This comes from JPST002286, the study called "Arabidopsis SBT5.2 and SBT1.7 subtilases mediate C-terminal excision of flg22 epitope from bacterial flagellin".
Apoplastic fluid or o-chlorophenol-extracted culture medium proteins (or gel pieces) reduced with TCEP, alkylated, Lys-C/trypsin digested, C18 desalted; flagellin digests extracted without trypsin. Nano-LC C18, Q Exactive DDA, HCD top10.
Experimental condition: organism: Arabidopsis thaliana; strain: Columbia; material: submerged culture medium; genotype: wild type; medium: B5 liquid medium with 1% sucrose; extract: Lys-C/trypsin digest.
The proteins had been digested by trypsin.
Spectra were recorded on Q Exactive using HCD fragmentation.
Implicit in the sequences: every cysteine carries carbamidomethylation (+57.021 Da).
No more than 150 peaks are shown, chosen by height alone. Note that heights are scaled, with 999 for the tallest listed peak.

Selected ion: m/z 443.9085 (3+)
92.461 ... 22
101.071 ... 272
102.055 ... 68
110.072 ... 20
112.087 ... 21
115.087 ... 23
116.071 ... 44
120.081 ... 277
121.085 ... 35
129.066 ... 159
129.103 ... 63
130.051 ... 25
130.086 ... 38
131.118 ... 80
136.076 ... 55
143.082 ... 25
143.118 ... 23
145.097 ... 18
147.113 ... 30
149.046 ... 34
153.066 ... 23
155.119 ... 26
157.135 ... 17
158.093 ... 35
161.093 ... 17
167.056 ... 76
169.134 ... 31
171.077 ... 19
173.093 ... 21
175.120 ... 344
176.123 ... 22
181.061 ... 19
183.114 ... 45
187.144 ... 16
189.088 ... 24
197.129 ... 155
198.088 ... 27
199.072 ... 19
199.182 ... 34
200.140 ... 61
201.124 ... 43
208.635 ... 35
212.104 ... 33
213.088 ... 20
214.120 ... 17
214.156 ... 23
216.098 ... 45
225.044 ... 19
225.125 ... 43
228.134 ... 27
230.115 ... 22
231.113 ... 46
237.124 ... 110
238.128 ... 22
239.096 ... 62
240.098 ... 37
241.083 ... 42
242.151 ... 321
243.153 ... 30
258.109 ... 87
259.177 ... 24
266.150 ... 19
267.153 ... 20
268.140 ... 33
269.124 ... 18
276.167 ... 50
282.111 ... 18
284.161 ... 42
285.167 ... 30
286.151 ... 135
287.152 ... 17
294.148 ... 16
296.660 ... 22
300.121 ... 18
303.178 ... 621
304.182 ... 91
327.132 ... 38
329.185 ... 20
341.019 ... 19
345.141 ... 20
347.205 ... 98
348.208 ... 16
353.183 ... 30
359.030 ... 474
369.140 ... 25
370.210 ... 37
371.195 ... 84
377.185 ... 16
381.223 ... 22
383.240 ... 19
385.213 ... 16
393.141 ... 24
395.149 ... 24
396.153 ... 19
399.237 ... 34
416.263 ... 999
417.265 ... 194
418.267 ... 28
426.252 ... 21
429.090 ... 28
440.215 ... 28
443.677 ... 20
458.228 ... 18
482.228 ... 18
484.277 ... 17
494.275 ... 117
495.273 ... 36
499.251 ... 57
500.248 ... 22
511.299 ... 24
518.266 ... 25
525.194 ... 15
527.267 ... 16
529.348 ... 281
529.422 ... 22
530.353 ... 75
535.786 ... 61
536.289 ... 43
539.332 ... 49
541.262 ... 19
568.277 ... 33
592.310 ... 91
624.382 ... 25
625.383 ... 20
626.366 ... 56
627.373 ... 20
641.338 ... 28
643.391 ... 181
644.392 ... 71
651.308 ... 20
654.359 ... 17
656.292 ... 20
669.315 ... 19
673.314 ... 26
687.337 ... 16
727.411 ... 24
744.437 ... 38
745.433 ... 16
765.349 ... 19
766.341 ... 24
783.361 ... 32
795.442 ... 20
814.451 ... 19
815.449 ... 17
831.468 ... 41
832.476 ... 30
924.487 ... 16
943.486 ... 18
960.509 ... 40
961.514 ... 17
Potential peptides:
#1 GALQESTNILQR (confident)
Chemical formula: C55H96N18O20 | Monoisotopic mass: 1328.7048 Da | Precursor error: -0.9 ppm | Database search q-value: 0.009 | Measured neutral mass: 1328.704 Da | Specificity: one end was not made by the enzyme
Assignments: 175.120 y1, 303.178 y2, 416.263 y3, 208.635 y3^2, 529.348 y4, 643.391 y5, 744.437 y6, 831.468 y7, 960.509 y8, 129.066 b2, 242.151 b3, 370.210 b4, 499.251 b5, 687.337 b7, 158.093 y1-NH3, 285.167 y2-H2O, 286.151 y2-NH3, 399.237 y3-NH3, 626.366 y5-NH3, 727.411 y6-NH3, 814.451 y7-NH3, 943.486 y8-NH3, 535.786 y9-H2O^2, 353.183 b4-NH3, 482.228 b5-NH3, 568.277 b6-H2O, 783.361 b8-H2O, 101.071 a2, 214.156 a3, 161.093 internal-ST-CO, 171.077 internal-ST-H2O, 189.088 internal-ST, 198.088 internal-TN-H2O, 200.140 internal-NI-CO, 216.098 internal-TN, 228.134 internal-NI, 230.115 internal-QE-CO, 240.098 internal-QE-H2O, 258.109 internal-QE, 327.132 internal-QES-H2O, 329.185 internal-TNI, 345.141 internal-QES, 371.195 internal-LQE, 458.228 internal-LQES, 102.055 imm E, 112.087 imm R-NH3, 176.123 y1 13C, 243.153 b3 13C, 287.152 y2-NH3 13C, 304.182 y2 13C, 417.265 y3 13C, 418.267 y3 13C2, 530.353 y4 13C, 536.289 y9-H2O^2 13C, 627.373 y5-NH3 13C, 644.392 y5 13C, 815.449 y7-NH3 13C, 832.476 y7 13C, 961.514 y8 13C